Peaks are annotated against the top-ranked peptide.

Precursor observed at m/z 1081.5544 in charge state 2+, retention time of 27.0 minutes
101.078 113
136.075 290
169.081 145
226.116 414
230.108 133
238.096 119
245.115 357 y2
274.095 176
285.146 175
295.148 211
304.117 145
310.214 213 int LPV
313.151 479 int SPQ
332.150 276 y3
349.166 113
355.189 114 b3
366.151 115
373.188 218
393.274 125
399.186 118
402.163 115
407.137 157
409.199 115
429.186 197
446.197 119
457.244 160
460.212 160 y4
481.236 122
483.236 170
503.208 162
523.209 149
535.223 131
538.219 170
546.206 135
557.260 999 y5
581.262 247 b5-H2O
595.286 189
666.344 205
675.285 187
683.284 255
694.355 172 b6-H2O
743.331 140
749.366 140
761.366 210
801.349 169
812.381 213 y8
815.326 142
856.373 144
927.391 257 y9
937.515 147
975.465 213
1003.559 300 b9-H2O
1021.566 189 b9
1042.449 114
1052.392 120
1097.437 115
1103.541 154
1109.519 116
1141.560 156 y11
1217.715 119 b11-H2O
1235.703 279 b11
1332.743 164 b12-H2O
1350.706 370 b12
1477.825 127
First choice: EPKEDLPVITIDPASPQSPE 0.90
Mods: none
Elemental formula: C95H152N22O35
Mass error: +7.0 ppm
Intensity explained: 41%
Bond coverage: 8 of 19
From protein: Sodium/hydrogen exchanger 1 (SLC9A1, P19634)
Location: 709-728
Residues whose order the peaks leave open: E1-K3, E4-I9, T10-I11, P13-S15, P19-E20

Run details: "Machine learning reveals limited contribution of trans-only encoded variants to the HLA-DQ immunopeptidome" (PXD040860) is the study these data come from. Organism: Homo sapiens. Conditions of this sample: run type: fraction series; strain: IHW09023; material: HLA-homozygous B lymphoblastoid cells; medium: RPMI with 15% fetal bovine serum and sodium pyruvate; extract: HLA-DQ-bound peptides (SPVL3 antibody affinity eluate); fraction: RP-HPLC fraction 22. The peptides under study were measured in the absence of a protease digestion step. The instrument in this experiment was TripleTOF 5600.